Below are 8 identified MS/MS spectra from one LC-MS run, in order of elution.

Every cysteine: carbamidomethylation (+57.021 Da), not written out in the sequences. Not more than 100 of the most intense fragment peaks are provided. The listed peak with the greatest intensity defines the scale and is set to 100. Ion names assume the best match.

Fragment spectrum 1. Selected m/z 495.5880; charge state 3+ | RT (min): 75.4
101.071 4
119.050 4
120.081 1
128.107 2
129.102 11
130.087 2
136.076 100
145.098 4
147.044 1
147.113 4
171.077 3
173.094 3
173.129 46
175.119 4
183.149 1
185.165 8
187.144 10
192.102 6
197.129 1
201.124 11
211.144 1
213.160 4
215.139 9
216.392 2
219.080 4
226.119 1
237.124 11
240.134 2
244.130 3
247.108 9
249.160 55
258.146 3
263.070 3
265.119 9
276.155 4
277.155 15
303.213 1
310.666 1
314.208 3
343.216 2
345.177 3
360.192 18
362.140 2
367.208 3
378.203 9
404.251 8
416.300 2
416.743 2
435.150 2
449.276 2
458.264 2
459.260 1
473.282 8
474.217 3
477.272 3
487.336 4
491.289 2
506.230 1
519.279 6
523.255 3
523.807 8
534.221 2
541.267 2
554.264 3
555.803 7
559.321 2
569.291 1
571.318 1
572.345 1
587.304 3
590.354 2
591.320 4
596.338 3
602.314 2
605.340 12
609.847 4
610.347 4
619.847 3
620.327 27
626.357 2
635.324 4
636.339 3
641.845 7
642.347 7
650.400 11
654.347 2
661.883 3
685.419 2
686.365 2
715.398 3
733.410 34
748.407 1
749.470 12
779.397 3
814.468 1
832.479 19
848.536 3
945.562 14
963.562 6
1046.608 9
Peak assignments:
| m/z | ion |
|---|---|
| 129.102 | y1-H2O |
| 130.087 | y1-NH3 |
| 147.113 | y1 |
| 219.080 | a2 |
| 258.146 | y2-H2O |
| 276.155 | y2 |
| 343.216 | y6++ |
| 404.251 | y3 |
| 554.264 | b5 |
| 571.318 | y10++ |
| 619.847 | y11++ |
| 685.419 | y6 |
First choice: DMPPLMDPALKEK, 0.90
Theoretical neutral mass: 1483.7415 Da
Error: +0.5 ppm
Likely interfering peptide: TVTAM[Oxidation]DVVYALKR, charge 3, m/z 494.94; its peaks: y1 175.119, b2 201.124, y2 303.213, y3 416.300, y4 487.336, y5 650.400, y6 749.470, y7 848.536, y8 963.562

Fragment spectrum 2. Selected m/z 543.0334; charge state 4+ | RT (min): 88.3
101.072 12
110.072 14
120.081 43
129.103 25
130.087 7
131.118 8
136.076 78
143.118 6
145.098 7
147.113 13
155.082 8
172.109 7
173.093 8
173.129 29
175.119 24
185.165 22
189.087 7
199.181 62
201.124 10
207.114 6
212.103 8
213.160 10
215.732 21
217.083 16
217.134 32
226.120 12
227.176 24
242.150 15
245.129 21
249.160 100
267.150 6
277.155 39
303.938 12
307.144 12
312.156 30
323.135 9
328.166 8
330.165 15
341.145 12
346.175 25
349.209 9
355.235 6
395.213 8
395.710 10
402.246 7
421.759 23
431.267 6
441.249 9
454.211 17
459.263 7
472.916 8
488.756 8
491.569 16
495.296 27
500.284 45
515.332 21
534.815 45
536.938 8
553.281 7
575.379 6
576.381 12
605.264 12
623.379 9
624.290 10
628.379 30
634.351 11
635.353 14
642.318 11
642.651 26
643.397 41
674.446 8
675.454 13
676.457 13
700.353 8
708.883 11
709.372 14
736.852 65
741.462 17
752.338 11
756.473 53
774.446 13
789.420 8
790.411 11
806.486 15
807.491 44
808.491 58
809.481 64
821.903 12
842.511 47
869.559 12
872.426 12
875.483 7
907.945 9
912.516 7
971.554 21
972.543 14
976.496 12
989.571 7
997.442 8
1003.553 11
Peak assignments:
| m/z | ion |
|---|---|
| 101.072 | imm Q |
| 110.072 | imm H |
| 120.081 | imm F |
| 129.103 | y1-H2O |
| 130.087 | y1-NH3 |
| 147.113 | y1 |
| 199.181 | a2 |
| 227.176 | b2 |
| 307.144 | y2 |
| 355.235 | b3 |
| 454.211 | y3 |
| 491.569 | y11+++ |
| 553.281 | y4 |
| 624.290 | y9++ |
| 700.353 | y5 |
| 736.852 | y11++ |
| 821.903 | y13++ |
| 872.426 | y14++ |
| 907.945 | y15++ |
| 997.442 | y7 |
First choice: ILQATGLPQHLCHFVFCK, 0.99
Theoretical neutral mass: 2168.1023 Da
Error: +1.0 ppm

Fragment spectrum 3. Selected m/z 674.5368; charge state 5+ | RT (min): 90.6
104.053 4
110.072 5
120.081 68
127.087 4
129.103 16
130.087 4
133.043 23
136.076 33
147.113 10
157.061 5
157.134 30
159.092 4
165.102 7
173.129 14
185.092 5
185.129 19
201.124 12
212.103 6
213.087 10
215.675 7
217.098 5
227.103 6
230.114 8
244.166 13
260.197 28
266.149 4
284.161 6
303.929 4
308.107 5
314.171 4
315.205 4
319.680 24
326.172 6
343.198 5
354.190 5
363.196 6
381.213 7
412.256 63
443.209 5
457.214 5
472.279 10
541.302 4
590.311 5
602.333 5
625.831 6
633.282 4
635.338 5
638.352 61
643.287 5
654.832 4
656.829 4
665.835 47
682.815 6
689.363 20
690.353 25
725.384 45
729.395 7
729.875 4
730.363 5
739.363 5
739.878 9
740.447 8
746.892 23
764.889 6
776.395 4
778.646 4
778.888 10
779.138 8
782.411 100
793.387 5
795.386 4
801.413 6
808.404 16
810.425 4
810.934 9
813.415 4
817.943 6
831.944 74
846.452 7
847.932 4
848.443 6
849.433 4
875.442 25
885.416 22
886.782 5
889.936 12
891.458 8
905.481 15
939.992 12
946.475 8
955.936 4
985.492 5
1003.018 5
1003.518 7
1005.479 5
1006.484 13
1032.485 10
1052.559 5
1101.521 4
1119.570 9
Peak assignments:
| m/z | ion |
|---|---|
| 104.053 | imm M |
| 110.072 | imm H |
| 129.103 | y1-H2O |
| 130.087 | y1-NH3 |
| 136.076 | imm Y |
| 147.113 | y1 |
| 173.129 | a2 |
| 201.124 | b2 |
| 260.197 | y2 |
| 472.279 | y4 |
| 633.282 | b12++ |
| 635.338 | y5 |
| 682.815 | b13++ |
| 730.363 | b14-H2O++ |
| 739.363 | b14++ |
| 764.889 | y13++ |
| 808.404 | y14++ |
| 849.433 | y7 |
| 889.936 | y15++ |
| 946.475 | y16++ |
| 1003.018 | y17++ |
| 1003.518 | y17++ 13C |
| 1005.479 | y26+++ |
| 1052.559 | y18++ |
| 1101.521 | y9 |
First choice: LSGPNNEAMDHVVILYSADKIHDDVYPDLK, 0.90
Theoretical neutral mass: 3367.6395 Da
Error: +2.4 ppm
Likely interfering peptide: ALEATTEHIRQELAVFCSPEPPAK, charge 4, m/z 674.34; its peaks: b2 185.129, b3 314.171, y3 315.205, y4 412.256, y5 541.302, y6 638.352, y7 725.384, y8 885.416, y9 1032.485

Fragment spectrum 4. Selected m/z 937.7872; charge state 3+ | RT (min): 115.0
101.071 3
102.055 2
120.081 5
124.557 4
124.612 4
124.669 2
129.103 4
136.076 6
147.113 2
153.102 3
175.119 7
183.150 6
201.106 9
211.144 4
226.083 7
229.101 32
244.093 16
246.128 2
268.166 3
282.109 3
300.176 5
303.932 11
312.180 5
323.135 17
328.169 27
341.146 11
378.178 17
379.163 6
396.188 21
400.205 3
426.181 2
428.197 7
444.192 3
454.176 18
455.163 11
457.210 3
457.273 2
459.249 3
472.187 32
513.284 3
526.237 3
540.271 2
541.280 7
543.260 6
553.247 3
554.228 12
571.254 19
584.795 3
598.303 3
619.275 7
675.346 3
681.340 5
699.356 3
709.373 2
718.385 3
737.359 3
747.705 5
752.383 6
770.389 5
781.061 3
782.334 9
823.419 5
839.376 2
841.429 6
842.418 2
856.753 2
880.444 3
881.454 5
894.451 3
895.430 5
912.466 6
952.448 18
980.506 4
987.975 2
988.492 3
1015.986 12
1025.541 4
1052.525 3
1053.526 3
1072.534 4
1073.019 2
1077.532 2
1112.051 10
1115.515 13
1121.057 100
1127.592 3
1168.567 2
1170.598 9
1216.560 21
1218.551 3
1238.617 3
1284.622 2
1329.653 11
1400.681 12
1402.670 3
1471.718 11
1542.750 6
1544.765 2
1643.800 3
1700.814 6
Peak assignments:
| m/z | ion |
|---|---|
| 102.055 | a1 |
| 120.081 | imm F |
| 136.076 | imm Y |
| 175.119 | y1 |
| 183.150 | internal PI-CO |
| 201.106 | internal PM-CO |
| 211.144 | internal PI |
| 226.083 | b2-H2O |
| 229.101 | internal PM |
| 244.093 | b2 |
| 268.166 | internal PIG |
| 312.180 | y2 |
| 323.135 | b3-H2O |
| 328.169 | internal PMV |
| 341.146 | b3 |
| 428.197 | internal PIGC |
| 444.192 | a4 |
| 454.176 | b4-H2O |
| 455.163 | b4-NH3 |
| 459.249 | y3 |
| 472.187 | b4 |
| 541.280 | internal PIGCL |
| 543.260 | a5 |
| 553.247 | b5-H2O |
| 554.228 | b5-NH3 |
| 571.254 | b5 |
| 598.303 | internal PIGCLG |
| 619.275 | y4 |
| 782.334 | y5 |
| 856.753 | y23+++ |
| 895.430 | y6 |
| 952.448 | y7 |
| 1015.986 | y18++ |
| 1072.534 | y19++ |
| 1112.051 | y20-H2O++ |
| 1115.515 | y8 |
| 1121.057 | y20++ |
| 1168.567 | b11 |
| 1170.598 | y21++ |
| 1216.560 | y9 |
| 1284.622 | y23++ |
| 1329.653 | y10 |
| 1400.681 | y11 |
| 1471.718 | y12 |
| 1542.750 | y13 |
| 1643.800 | y14 |
| 1700.814 | y15 |
First choice: ENPMVPIGCLGTAAALTYGLYCFHR, 0.99
Theoretical neutral mass: 2810.3342 Da
Error: +2.0 ppm

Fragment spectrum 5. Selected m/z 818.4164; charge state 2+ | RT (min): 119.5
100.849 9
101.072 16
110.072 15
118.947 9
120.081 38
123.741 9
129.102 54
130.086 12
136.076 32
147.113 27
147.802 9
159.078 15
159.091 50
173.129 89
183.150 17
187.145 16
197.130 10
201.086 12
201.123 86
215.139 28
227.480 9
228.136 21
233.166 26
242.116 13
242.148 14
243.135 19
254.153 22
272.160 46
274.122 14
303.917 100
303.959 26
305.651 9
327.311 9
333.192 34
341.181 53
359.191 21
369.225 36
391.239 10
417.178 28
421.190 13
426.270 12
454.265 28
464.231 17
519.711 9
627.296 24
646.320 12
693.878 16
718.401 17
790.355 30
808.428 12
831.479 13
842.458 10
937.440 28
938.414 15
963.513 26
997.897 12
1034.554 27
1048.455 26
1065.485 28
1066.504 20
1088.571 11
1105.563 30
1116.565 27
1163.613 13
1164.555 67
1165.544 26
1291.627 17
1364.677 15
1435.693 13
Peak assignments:
| m/z | ion |
|---|---|
| 101.072 | imm Q |
| 120.081 | imm F |
| 129.102 | y1-H2O |
| 130.086 | y1-NH3 |
| 136.076 | imm Y |
| 147.113 | y1 |
| 159.091 | imm W |
| 173.129 | a2 |
| 201.123 | b2 |
| 228.136 | internal VQ |
| 254.153 | b3-H2O |
| 272.160 | b3 |
| 333.192 | y2 |
| 341.181 | b4-H2O |
| 359.191 | b4 |
| 454.265 | b5-H2O |
| 464.231 | y3 |
| 627.296 | y4 |
| 790.355 | y5 |
| 937.440 | y6 |
| 1048.455 | y7-NH3 |
| 1065.485 | y7 |
| 1164.555 | y8 |
| 1364.677 | y10 |
| 1435.693 | y11 |
First choice: SLASIVQFYYMWK, 0.99
Theoretical neutral mass: 1634.8167 Da
Error: +1.0 ppm

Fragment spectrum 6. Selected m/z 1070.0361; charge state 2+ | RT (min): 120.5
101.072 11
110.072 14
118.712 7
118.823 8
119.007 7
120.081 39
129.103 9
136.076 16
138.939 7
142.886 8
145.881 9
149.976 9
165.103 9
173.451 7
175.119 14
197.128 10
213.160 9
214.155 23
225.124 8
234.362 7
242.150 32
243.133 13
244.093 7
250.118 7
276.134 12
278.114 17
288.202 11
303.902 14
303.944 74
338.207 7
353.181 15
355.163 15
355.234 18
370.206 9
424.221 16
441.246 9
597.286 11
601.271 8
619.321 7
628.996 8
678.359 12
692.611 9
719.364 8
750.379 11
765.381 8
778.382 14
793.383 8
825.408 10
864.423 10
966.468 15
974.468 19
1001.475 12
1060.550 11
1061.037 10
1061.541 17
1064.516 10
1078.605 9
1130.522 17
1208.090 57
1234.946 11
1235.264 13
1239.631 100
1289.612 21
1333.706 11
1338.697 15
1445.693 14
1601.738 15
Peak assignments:
| m/z | ion |
|---|---|
| 101.072 | a1 |
| 120.081 | imm F |
| 129.103 | y1-H2O |
| 214.155 | a2 |
| 225.124 | b2-NH3 |
| 242.150 | b2 |
| 353.181 | b3-NH3 |
| 370.206 | b3 |
| 424.221 | b4-NH3 |
| 441.246 | b4 |
| 597.286 | y5 |
| 601.271 | b5 |
| 825.408 | y7 |
| 1061.037 | prec-H2O++ |
| 1061.541 | prec-NH3++ |
| 1239.631 | y11 |
| 1338.697 | y12 |
First choice: QLQACSLVPGFIDIFSESK, 0.90
Theoretical neutral mass: 2138.0718 Da
Error: -6.6 ppm

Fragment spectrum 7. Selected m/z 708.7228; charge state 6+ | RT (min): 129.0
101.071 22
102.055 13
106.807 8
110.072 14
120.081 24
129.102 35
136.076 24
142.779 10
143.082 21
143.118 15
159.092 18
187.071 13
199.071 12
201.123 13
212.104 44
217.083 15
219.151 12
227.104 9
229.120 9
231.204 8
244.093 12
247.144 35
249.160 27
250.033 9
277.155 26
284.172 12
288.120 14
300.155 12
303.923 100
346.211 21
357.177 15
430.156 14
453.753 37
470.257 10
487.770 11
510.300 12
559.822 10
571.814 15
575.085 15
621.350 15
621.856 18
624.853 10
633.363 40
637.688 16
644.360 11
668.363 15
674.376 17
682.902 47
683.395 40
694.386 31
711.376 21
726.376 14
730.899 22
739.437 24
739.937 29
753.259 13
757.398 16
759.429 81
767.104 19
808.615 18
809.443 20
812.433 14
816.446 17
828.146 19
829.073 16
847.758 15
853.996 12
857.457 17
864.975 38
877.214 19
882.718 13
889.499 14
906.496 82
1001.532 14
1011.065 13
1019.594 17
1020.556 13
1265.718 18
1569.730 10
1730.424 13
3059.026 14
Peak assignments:
| m/z | ion |
|---|---|
| 101.071 | imm Q |
| 102.055 | imm E |
| 110.072 | imm H |
| 120.081 | imm F |
| 129.102 | y1-H2O |
| 136.076 | imm Y |
| 249.160 | a2 |
| 277.155 | b2 |
| 284.172 | y2 |
| 288.120 | internal SEA |
| 300.155 | internal EAV |
| 346.211 | a3 |
| 430.156 | internal QDAD |
| 453.753 | y7++ |
| 510.300 | y8++ |
| 559.822 | y9++ |
| 624.853 | y10-NH3++ |
| 633.363 | y10++ |
| 674.376 | b12++ |
| 682.902 | y11++ |
| 739.437 | y12++ |
| 739.937 | y12++ 13C |
| 759.429 | b14++ |
| 809.443 | y6 |
| 864.975 | b16++ |
| 889.499 | b8-NH3 |
| 906.496 | y7 |
| 1020.556 | b19-H2O++ |
| 1265.718 | y10 |
First choice: YLPGHKLPENVVAVPNLSEAVQDADLLVFVIPHQFIHK, 0.90
Theoretical neutral mass: 4246.2943 Da
Error: -0.3 ppm

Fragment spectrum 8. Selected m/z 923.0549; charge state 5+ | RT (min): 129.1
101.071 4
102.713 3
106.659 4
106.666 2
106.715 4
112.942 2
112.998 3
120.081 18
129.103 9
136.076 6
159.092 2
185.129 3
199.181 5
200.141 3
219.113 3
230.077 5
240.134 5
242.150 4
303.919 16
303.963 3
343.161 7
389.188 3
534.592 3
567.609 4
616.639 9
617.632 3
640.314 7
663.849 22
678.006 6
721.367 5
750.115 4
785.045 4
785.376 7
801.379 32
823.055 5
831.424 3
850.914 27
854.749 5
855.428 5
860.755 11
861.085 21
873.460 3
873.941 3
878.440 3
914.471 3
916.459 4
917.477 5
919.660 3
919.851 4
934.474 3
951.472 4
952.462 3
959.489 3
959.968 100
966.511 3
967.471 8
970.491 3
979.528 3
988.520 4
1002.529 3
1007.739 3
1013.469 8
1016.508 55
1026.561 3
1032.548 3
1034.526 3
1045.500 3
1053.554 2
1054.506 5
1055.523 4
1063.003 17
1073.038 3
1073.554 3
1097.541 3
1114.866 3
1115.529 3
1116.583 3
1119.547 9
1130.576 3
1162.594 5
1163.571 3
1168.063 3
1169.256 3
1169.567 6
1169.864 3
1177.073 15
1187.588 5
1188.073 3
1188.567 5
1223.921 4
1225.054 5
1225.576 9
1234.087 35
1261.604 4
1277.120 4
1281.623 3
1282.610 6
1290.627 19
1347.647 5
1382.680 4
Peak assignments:
| m/z | ion |
|---|---|
| 101.071 | imm Q |
| 120.081 | imm F |
| 136.076 | imm Y |
| 185.129 | internal LA |
| 219.113 | internal AF |
| 230.077 | internal DN |
| 240.134 | b2-H2O |
| 242.150 | internal LQ |
| 343.161 | internal LDN |
| 389.188 | b3 |
| 534.592 | y12+++ |
| 567.609 | y13+++ |
| 616.639 | y14+++ |
| 640.314 | y15+++ |
| 663.849 | y10++ |
| 678.006 | y16+++ |
| 721.367 | y11++ |
| 785.045 | b19+++ |
| 785.376 | b19+++ 13C |
| 801.379 | y12++ |
| 823.055 | b20+++ |
| 831.424 | y6 |
| 850.914 | y13++ |
| 860.755 | b21+++ |
| 861.085 | b21+++ 13C |
| 919.660 | prec-NH3^5 |
| 959.968 | y15++ |
| 1013.469 | b16++ |
| 1016.508 | y16++ |
| 1054.506 | b17-NH3++ |
| 1063.003 | b17++ |
| 1073.038 | y17++ |
| 1119.547 | b18++ |
| 1168.063 | b19-H2O++ |
| 1177.073 | b19++ |
| 1187.588 | y19++ |
| 1225.576 | b20-NH3++ |
| 1234.087 | b20++ |
| 1281.623 | b21-H2O++ |
| 1290.627 | b21++ |
| 1382.680 | b23++ |
First choice: EKMTVLQNYFEQNRDEVLDNLLAFVCDIRPEIHENYR, 0.90
Theoretical neutral mass: 4610.2322 Da
Error: +1.3 ppm

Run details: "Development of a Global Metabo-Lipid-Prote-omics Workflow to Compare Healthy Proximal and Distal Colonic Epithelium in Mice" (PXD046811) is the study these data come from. Sample: Mus musculus. Proximal and distal colonic epithelium of healthy wild-type mice were compared using a combined metabolomics, lipidomics and proteomics workflow. Each colon region was sampled from four mice in three biopsies each. The proteomics data are label-free. Recorded for this sample: genotype: wild type; health: healthy. Digested with trypsin. Fragmentation by HCD; spectra measured on Q Exactive HF-X.